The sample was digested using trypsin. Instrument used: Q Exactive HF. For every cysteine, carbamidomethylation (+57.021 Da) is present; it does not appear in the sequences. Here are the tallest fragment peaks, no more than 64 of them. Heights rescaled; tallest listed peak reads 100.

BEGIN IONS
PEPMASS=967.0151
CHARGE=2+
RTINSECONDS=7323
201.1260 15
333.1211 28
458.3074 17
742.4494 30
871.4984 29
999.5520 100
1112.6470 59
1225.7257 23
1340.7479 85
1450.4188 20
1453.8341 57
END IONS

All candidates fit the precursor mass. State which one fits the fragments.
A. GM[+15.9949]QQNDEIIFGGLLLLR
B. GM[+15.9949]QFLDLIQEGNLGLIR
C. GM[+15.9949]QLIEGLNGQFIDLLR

GM[+15.9949]QFLDLIQEGNLGLIR, choice B.

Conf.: very strong, 99%
Annotated peaks: 333.1211 is b3, 458.3074 is y4, 742.4494 is y7, 871.4984 is y8, 999.5520 is y9, 1112.6470 is y10, 1225.7257 is y11, 1340.7479 is y12, 1453.8341 is y13